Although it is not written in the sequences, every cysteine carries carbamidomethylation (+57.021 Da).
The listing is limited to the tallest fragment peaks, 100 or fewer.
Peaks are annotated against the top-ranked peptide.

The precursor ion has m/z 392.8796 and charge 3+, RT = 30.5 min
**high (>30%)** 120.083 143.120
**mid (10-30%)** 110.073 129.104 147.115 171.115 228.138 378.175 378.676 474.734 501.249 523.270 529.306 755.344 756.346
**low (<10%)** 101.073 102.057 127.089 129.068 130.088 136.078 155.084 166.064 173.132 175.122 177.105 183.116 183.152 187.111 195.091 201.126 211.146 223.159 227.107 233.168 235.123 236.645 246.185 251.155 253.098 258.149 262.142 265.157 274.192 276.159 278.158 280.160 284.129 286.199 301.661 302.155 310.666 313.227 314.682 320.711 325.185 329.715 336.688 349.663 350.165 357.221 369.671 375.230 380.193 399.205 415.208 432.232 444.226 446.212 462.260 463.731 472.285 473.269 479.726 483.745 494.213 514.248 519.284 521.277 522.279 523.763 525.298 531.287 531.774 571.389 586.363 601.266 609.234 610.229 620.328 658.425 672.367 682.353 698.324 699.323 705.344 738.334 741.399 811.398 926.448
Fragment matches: [(102.057, "Imm-E"), (120.083, "Imm-F"), (129.104, "y1-H2O"), (130.088, "y1-NH3"), (147.115, "y1"), (236.645, "y4++"), (246.185, "y2"), (265.157, "y5++"), (357.221, "y3-H2O"), (375.230, "y3"), (444.226, "b4"), (472.285, "y4"), (501.249, "b5"), (529.306, "y5"), (705.344, "b7")]
Top hit: SRAEGFGPEVK (99%)
Modifications: none
Formula: C51H81N15O17
Theoretical neutral mass: 1175.5935 Da
Mass error: +19.9 ppm
Intensity explained: 22%
Cleavages seen: 7 of 10
Protein's organism: Brochothrix thermosphacta
Precursor neutral mass: 1175.617 Da
Order not shown by the fragments: S1-E4

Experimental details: Conditions of this sample: material: bacterial cells; medium: meat simulation medium; time: exponential growth phase. Protease: trypsin. Fragmentation by HCD; spectra measured on Q Exactive HF-X.